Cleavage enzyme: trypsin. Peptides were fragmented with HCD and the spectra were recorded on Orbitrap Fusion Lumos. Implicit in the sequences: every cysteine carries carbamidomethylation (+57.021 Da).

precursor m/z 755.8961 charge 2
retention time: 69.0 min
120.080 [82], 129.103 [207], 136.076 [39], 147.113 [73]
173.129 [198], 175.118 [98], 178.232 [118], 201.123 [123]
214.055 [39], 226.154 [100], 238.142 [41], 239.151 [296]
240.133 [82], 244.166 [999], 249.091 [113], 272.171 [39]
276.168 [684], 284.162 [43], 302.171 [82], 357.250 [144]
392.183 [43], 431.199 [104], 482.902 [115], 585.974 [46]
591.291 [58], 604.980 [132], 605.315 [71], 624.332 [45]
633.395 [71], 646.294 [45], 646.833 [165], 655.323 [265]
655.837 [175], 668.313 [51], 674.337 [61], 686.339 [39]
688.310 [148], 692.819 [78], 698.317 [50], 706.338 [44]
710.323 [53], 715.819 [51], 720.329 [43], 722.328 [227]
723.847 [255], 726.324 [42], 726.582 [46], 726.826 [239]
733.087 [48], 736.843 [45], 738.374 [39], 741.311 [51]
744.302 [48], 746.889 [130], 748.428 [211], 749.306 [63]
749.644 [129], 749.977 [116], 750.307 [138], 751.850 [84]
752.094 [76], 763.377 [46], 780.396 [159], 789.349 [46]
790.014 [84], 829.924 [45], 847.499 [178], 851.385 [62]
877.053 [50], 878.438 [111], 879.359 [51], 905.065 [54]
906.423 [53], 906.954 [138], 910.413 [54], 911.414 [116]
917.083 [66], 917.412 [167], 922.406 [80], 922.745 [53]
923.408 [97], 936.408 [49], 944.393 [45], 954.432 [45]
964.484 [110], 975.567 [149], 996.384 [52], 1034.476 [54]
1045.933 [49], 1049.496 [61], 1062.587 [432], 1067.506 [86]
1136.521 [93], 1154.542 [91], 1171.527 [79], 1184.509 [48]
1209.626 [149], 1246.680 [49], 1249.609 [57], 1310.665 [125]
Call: SLTM[Oxidation]SQVDLYIPK (very strong)
PTMs: oxidation on M4
Chemical formula: C67H111N15O22S
Precursor error: +1.8 ppm
Bonds covered: 10 of 12
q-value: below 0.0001
Assigned peaks: {"129.103": "y1-H2O+", "136.076": "imm Y", "147.113": "y1+", "173.129": "a2+", "201.123": "b2+", "226.154": "y2-H2O+", "244.166": "y2+", "284.162": "b3-H2O+", "302.171": "b3+", "357.250": "y3+", "392.183": "DLY internal", "431.199": "b4-H2O+", "605.315": "y10++", "633.395": "y5+", "646.294": "b6-H2O+", "646.833": "y11-H2O++", "655.837": "y11++", "746.889": "precursor-H2O++", "748.428": "y6+", "763.377": "b7+", "847.499": "y7+", "975.567": "y8+", "1062.587": "y9+", "1136.521": "b10-H2O+", "1154.542": "b10+", "1209.626": "y10+", "1249.609": "b11-H2O+", "1310.665": "y11+"}